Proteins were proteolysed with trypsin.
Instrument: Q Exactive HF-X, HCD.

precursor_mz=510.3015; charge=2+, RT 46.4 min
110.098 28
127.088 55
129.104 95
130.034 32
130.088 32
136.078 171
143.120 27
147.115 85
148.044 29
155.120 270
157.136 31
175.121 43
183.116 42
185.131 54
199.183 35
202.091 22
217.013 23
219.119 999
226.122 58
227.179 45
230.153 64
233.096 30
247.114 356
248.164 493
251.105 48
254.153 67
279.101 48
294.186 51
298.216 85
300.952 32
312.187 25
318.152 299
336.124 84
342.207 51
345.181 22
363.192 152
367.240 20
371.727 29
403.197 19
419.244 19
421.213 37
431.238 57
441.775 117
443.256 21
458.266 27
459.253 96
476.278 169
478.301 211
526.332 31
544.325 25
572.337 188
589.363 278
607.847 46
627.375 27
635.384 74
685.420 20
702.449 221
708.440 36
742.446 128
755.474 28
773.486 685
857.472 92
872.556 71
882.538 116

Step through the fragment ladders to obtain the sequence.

The precursor ion at m/z 510.3015 carries charge 2+, so its neutral mass is 1018.588 Da.

Beginning at water plus a proton (19.018), read the y ions from the C-terminus:
y1 147.115: +128.097 = K
y2 248.164: +101.049 = T
y3 363.192: +115.028 = D
y4 476.278: +113.086 = L/I
y5 589.363: +113.085 = L/I
y6 702.449: +113.086 = L/I
y7 773.486: +71.037 = A
y8 872.556: +99.070 = V
Beyond the last y ion, up to the whole peptide (MH+): 147.04 = M(+15.99)

With a proton (1.007) as the starting point, the b ladder from the N-terminus reads:
b2 247.114: +246.107 = a mass that would fit M(+15.99) + V
b3 318.152: +71.038 = A
b4 431.238: +113.086 = L/I
b5 544.325: +113.087 = L/I

Match = M[Oxidation]VAILLDTK, mass (calc.) = 1018.573 Da. The ladders do not distinguish L from I.

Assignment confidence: almost certain, 99%
Fragment ions:
ion	m/z
a(2)	219.119
y(7)	773.486
y(2)	248.164
b(2)	247.114
b(3)	318.152
y(5)	589.363
y(6)	702.449
p-CH4SO 2+	478.301
y(5)-NH3	572.337
y(4)	476.278
y(3)	363.192
y(4)-NH3	459.253
y(1)-H2O	129.104
y(1)	147.115
int. AIL	298.216
y(8)	872.556
b(3)-CH4SO	254.153
y(2)-H2O	230.153
b(4)	431.238
int. AI	185.131
int. LLD	342.207
int. IL	227.179
b(2)-CH4SO	183.116
b(7)-CH4SO	708.440
int. IL-CO	199.183
y(1)-NH3	130.088
int. AI-CO	157.136
y(7)-H2O	755.474
y(4)-H2O	458.266
b(5)	544.325
y(3)-H2O	345.181
int. LLDT	443.256
y(6)-NH3	685.420
b(4)-CH4SO	367.240